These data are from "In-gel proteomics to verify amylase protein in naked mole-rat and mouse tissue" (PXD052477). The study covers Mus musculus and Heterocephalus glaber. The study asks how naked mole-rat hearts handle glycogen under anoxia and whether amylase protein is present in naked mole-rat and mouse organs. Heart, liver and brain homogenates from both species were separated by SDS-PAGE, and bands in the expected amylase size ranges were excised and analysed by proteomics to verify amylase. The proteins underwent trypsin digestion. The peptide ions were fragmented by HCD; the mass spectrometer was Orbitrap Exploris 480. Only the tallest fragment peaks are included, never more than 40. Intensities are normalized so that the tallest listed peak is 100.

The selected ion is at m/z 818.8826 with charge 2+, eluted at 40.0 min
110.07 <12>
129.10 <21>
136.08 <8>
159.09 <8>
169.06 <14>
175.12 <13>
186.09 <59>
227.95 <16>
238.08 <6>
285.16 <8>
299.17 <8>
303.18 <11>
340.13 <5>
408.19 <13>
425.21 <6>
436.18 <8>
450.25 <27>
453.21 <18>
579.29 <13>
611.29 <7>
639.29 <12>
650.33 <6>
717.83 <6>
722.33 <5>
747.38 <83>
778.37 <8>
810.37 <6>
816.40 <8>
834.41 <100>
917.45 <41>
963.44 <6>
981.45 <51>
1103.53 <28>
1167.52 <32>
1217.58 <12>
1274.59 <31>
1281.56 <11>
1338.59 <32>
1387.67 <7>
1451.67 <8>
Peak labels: {"834.41": "y7", "747.38": "y6", "186.09": "b2", "981.45": "y8", "917.45": "y8-CH4SO", "1167.52": "y9", "1338.59": "y11", "1274.59": "y11-CH4SO", "1103.53": "y9-CH4SO", "450.25": "y3", "453.21": "b5-NH3", "169.06": "b2-NH3", "579.29": "y4", "175.12": "y1", "1217.58": "y10-CH4SO", "639.29": "b6-NH3", "1281.56": "y10", "303.18": "y2", "159.09": "immonium W", "285.16": "int. LGN", "299.17": "b3", "816.40": "y7-H2O", "1451.67": "y12", "1387.67": "y12-CH4SO", "650.33": "y5", "810.37": "p-NH3^2", "963.44": "y8-H2O", "717.83": "y12-NH3^2"}
Candidate: GQLGNWM(ox)SPAEFQR
Conf.: very strong, 99%
Alternative assignments: none
Formula: C71H105N21O22S | Monoisotopic mass: 1635.7464 Da | Matched intensity: 85% | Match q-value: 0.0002 | Neutral mass: 1635.751 Da | Order taken from the database: G1-Q2